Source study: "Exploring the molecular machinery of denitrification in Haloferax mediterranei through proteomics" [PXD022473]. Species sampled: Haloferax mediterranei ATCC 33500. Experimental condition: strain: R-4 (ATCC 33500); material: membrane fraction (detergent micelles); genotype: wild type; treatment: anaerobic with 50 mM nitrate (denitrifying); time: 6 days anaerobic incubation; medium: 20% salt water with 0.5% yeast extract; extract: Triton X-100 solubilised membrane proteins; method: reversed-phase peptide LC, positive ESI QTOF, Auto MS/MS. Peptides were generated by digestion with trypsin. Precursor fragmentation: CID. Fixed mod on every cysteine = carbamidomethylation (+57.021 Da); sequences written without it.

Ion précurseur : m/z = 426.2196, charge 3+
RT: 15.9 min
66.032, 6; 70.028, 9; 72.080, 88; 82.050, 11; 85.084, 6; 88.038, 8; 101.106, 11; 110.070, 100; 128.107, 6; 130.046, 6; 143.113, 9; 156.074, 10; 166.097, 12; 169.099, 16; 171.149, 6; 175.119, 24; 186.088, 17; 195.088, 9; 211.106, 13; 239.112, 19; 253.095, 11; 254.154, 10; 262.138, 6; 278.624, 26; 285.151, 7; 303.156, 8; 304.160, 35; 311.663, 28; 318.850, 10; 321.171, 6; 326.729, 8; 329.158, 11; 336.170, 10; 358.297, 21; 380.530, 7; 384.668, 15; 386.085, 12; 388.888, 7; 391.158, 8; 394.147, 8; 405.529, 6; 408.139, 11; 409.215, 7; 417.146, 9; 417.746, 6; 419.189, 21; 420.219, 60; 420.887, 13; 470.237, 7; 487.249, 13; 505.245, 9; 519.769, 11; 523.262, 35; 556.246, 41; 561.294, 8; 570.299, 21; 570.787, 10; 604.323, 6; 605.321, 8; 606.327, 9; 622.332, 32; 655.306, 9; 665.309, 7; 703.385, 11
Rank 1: HTVANVVHDER
Reliability: very strong
Formula: C53H85N19O18
Calculated mass: 1275.6320 Da
Matched intensity: 65%
Cleavages seen: 10 of 10
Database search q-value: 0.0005
Protein match: Dihydrolipoamide dehydrogenase (pdhD, I3RBH1)
Protein positions: 322-332
Protein's organism: Haloferax mediterranei
Precursor neutral mass: 1275.637 Da
Interpreted peaks:
* 72.08 = imm. V
* 88.04 = imm. D
* 110.07 = imm. H
* 175.12 = y1
* 186.09 = internal AN
* 239.11 = b2
* 262.14 = b5²⁺
* 278.62 = y4²⁺
* 303.16 = b6-NH3²⁺
* 304.16 = y2
* 311.66 = b6²⁺
* 380.53 = y10³⁺
* 409.22 = b4
* 419.19 = y3
* 420.22 = precursor-H2O³⁺
* 470.24 = y8²⁺
* 487.25 = b9²⁺
* 505.25 = b5-H2O
* 519.77 = y9²⁺
* 523.26 = b5
* 556.25 = y4
* 561.29 = y10-H2O²⁺
* 570.30 = y10²⁺
* 604.32 = b6-H2O
* 622.33 = b6
* 655.31 = y5
* 703.39 = b7-H2O